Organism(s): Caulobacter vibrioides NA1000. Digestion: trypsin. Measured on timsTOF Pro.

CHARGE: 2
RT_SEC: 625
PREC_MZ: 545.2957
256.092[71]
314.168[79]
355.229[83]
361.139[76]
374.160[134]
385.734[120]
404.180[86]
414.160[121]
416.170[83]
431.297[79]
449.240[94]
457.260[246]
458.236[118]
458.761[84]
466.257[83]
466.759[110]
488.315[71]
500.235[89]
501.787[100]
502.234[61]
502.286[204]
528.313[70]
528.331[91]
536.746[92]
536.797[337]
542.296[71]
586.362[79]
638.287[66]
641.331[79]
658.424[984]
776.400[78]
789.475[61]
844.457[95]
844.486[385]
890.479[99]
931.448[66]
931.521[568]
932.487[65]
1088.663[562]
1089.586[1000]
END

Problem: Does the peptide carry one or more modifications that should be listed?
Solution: Negative.

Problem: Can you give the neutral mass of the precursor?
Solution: The value is 1088.577 Da, the product of (m/z − 1.00728) and 2.

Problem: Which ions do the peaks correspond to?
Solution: 1089.586 precursor | 658.424 y7 | 931.521 y10 | 844.486 y9 | 457.260 y10-H2O^2+ | 414.160 b5-H2O | 501.787 y11^2+ | 466.257 y10^2+ | 431.297 y4 | 488.315 y5 | 528.313 y6-NH3

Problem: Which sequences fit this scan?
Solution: SASGELGGKGVK
Probability correct: 0.99
Not ruled out: nothing close

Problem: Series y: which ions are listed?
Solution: y4, y5, y7, y9, y10 and y11.

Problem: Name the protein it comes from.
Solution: Myo-inositol 2-dehydrogenase IdhA (idhA, A0A0H3C7V9), residues 103 to 114.

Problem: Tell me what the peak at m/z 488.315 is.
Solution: The peak at m/z 488.315 is y5: the last 5 residues (GKGVK), charge 1+.